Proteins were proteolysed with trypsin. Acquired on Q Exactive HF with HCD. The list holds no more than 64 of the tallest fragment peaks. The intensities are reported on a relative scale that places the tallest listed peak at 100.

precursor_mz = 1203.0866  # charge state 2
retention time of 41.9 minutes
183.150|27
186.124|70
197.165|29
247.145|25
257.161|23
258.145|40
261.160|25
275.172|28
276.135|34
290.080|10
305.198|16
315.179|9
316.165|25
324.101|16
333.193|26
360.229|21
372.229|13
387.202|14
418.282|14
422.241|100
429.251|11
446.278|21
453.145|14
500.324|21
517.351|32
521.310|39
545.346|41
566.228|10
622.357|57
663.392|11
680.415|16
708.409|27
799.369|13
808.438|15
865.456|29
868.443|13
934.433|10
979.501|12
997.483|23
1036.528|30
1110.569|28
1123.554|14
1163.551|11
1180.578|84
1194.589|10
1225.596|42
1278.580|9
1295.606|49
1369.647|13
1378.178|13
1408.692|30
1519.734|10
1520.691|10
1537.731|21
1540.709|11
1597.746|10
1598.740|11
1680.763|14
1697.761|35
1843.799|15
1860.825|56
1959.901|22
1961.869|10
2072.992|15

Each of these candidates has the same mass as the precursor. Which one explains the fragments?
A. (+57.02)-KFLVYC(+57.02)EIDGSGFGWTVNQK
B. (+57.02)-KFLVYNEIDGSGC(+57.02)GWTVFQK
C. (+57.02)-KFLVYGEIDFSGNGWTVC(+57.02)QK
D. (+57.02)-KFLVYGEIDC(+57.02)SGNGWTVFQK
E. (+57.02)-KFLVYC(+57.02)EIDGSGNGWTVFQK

(+57.02)-KFLVYC(+57.02)EIDGSGNGWTVFQK (E). Matched b and y ions: 22 for A, 18 for B, 10 for C, 22 for D and 30 for E.

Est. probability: 0.90
Fragment matches:
186.12  b1
247.15  VF internal
257.16  y2-H2O
258.15  y2-NH3
261.16  FL internal
275.17  y2
276.14  FQ internal
290.08  C(+57.02)E internal
305.20  a2
315.18  b2-H2O
316.17  b2-NH3
324.10  YC(+57.02) internal
333.19  b2
360.23  FLV internal
387.20  WTV internal
418.28  a3
422.24  y3
429.25  b3-NH3
446.28  b3
453.15  YC(+57.02)E internal
517.35  a4
521.31  y4
545.35  b4
566.23  YC(+57.02)EI internal
622.36  y5
680.42  a5
708.41  b5
799.37  b14++
808.44  y6
865.46  y7
868.44  b6
979.50  y8
997.48  b7
1036.53  y9
1110.57  b8
1123.55  y10
1163.55  y11-NH3
1180.58  y11
1225.60  b9
1278.58  y12-NH3
1295.61  y12
1369.65  b11
1408.69  y13
1519.73  y14-H2O
1537.73  y14
1540.71  b13
1597.75  b14
1598.74  b14 isotope
1697.76  y15
1843.80  y16-NH3
1860.83  y16
1959.90  y17
2072.99  y18